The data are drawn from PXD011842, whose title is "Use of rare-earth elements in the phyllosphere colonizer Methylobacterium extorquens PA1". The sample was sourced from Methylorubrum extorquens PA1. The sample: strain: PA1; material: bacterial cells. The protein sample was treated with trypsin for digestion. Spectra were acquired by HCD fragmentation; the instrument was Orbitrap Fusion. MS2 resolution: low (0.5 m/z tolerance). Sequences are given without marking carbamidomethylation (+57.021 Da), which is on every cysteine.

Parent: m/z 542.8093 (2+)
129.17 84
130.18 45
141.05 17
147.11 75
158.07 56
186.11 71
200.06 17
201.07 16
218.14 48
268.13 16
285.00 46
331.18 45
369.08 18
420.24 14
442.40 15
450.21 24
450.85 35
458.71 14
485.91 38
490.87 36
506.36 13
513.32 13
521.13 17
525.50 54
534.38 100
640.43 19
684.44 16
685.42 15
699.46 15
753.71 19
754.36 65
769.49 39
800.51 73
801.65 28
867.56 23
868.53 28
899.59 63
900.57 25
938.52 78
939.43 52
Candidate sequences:
1. NAVTRPDLAK	very strong
Share of listed intensity explained: 62% | Bonds covered: 7 of 9
Fragment assignments: y1-H2O at 129.17 | y1 at 147.11 | a2 at 158.07 | b2 at 186.11 | y2-H2O at 200.06 | y2 at 218.14 | b3-NH3 at 268.13 | y3 at 331.18 | b4-NH3 at 369.08 | y8 2+ at 450.21 | y9 2+ at 485.91 | y6 at 699.46 | b7 at 754.36 | y7 at 800.51 | y7 13C at 801.65 | b8 at 867.56 | y8 at 899.59 | y8 13C at 900.57 | b9 at 938.52 | b9 13C at 939.43